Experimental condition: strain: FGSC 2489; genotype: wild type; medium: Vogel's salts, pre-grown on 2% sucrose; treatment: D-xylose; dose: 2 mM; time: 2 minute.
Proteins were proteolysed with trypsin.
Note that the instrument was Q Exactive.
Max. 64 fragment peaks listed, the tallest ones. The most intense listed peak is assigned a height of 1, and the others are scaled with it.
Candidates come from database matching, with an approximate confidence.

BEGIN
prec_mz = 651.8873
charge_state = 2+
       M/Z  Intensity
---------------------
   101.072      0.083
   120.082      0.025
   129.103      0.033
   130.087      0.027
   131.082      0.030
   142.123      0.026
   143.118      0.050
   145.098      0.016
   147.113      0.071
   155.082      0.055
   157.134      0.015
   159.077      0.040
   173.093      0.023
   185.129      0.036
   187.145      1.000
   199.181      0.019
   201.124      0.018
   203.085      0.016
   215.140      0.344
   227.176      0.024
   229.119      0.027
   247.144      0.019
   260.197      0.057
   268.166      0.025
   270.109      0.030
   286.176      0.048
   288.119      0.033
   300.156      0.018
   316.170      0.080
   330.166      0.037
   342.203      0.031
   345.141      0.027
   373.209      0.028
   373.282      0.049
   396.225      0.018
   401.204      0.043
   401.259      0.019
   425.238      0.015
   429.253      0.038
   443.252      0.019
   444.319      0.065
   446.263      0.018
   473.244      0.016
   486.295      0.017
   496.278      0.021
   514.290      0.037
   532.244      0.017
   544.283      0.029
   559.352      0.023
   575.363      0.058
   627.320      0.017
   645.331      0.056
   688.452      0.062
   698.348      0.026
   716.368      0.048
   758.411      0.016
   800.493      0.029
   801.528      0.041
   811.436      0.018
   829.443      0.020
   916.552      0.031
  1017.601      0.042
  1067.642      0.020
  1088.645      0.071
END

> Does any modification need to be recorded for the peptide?
None to report.

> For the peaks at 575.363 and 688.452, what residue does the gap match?
Subtraction gives 113.089, which matches the residue mass of leucine or isoleucine (L/I) (113.084).

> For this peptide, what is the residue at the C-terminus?
Lysine, K.

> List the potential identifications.
  TLATDILMALLK (99%)

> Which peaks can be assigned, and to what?
147.113 is y1 +K | 260.197 is y2 +L | 373.282 is y3 +L | 444.319 is y4 +A | 575.363 is y5 +M | 688.452 is y6 +L | 801.528 is y7 +I | 916.552 is y8 +D | 1017.601 is y9 +T | 1088.645 is y10 +A | 215.140 is b2 +TL | 286.176 is b3 +A | 129.103 is y1-18 | 130.087 is y1-17 | 268.166 is b3-18 | 187.145 is a2 | 145.098 is int(AT-28) | 155.082 is int(AT-18) | 157.134 is int(LA-28) | 173.093 is int(AT) | 185.129 is int(LA) | 199.181 is int(IL-28) | 201.124 is int(DI-28) | 203.085 is int(MA) | 227.176 is int(IL) | 229.119 is int(DI) | 270.109 is int(ATD-18) | 288.119 is int(ATD) | 316.170 is int(LMA) | 330.166 is int(TDI) | 342.203 is int(DIL) | 401.204 is int(LATD) | 429.253 is int(ILMA) | 443.252 is int(TDIL) | 473.244 is int(DILM)

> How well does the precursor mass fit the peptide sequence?
The calculated m/z equals 651.8887; accordingly, the error equals -2.2 ppm.

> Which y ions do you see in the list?
y1, y2, y3, y4, y5, y6, y7, y8, y9 and y10.

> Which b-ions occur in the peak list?
b2 and b3.